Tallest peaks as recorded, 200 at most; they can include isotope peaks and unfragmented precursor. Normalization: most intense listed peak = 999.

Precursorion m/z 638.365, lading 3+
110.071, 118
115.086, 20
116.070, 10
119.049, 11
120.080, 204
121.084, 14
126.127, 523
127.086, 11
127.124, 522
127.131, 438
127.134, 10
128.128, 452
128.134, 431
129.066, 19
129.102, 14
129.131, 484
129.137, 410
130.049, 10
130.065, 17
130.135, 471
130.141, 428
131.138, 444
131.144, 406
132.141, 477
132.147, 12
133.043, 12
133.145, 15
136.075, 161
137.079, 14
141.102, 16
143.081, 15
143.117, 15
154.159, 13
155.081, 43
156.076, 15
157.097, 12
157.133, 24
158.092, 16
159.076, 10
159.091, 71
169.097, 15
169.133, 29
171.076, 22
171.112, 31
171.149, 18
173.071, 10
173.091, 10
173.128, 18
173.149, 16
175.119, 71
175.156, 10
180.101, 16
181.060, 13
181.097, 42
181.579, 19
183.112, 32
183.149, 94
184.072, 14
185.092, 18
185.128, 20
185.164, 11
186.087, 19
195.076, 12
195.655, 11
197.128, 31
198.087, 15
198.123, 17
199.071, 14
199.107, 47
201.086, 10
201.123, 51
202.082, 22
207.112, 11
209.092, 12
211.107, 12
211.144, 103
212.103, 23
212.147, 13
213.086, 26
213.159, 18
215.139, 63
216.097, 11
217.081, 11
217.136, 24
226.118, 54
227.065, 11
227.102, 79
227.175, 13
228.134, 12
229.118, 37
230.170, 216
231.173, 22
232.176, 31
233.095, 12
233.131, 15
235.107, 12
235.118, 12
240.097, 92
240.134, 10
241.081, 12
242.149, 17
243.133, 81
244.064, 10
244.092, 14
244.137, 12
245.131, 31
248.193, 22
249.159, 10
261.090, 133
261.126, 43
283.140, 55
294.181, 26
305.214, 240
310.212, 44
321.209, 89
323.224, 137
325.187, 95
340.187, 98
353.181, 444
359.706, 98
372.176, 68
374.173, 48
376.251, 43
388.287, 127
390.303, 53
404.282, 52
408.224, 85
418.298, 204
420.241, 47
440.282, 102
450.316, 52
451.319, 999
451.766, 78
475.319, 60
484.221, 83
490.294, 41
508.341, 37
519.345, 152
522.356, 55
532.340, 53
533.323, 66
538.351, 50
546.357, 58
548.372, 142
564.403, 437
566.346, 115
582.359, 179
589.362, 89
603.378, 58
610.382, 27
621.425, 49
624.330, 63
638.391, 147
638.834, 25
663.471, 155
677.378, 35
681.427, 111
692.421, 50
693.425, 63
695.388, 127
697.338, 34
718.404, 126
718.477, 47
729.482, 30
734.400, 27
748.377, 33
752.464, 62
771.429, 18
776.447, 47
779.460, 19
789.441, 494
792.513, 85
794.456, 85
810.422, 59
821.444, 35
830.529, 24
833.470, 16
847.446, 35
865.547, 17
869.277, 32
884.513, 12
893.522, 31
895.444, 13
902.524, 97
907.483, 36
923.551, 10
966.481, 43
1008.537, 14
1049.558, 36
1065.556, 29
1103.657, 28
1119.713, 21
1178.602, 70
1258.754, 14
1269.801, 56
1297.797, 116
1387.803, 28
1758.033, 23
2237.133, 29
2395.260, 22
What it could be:
#1 IEEVPELPLVVEDK[+304.2071] [high]
PTMs: a TMTpro tag on K14 | Molecular formula: C81[13C]7H146N16[15N]2O28 | Bonds covered: 10 of 13 | Measured neutral mass: 1912.073 Da
Interpreted peaks: 126.13 (reporter ion), 127.12 (reporter ion), 127.13 (reporter ion), 127.13 (reporter ion), 128.13 (reporter ion), 128.13 (reporter ion), 129.13 (reporter ion), 129.14 (reporter ion), 130.14 (reporter ion), 130.14 (reporter ion), 131.14 (reporter ion), 131.14 (reporter ion), 132.14 (reporter ion), 132.15 (reporter ion), 133.15 (reporter ion), 215.14 (a2), 243.13 (b2), 244.14 (b2 iso1), 305.21 (cleaved tag), 372.18 (b3), 451.32 (y1), 566.35 (y2), 677.38 (y3-H2O), 695.39 (y3), 697.34 (b6), 776.45 (y4-H2O), 794.46 (y4), 810.42 (b7), 893.52 (y5), 907.48 (b8), 1103.66 (y7)

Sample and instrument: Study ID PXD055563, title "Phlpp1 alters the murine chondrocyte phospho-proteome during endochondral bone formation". The sample was obtained from Mus musculus. Experimental condition: material: chondrocytes; extract: total protein (unenriched); fraction: 01. Digested with trypsin. Instrument for these spectra: Orbitrap Fusion Lumos.